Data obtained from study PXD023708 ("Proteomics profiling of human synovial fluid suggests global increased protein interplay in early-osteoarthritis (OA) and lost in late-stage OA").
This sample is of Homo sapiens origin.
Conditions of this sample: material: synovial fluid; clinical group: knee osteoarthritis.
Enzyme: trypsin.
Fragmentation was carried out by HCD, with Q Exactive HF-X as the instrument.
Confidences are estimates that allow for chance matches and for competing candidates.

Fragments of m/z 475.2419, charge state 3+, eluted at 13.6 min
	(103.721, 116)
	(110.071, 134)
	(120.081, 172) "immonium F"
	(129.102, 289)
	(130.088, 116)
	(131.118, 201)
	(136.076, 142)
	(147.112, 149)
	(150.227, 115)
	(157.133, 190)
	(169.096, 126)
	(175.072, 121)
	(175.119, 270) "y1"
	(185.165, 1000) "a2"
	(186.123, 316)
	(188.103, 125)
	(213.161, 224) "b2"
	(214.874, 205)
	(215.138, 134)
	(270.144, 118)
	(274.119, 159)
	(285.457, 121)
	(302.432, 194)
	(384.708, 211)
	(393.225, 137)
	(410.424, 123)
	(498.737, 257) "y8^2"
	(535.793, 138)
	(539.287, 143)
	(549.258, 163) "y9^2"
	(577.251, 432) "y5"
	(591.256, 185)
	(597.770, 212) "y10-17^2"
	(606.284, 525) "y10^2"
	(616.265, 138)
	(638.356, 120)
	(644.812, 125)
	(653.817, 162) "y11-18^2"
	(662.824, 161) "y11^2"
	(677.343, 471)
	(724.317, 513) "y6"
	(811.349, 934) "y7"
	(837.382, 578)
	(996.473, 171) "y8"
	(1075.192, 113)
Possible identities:
#1 VINTK[+57.0215]SFGGQC[+57.0215]R: 90%
Modifications: carbamidomethylation on K5 and carbamidomethylation on C11
Formula: C59H98N20O19S
Precursor error: +0.1 ppm
Explained intensity: 48%
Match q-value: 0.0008
Species: Homo sapiens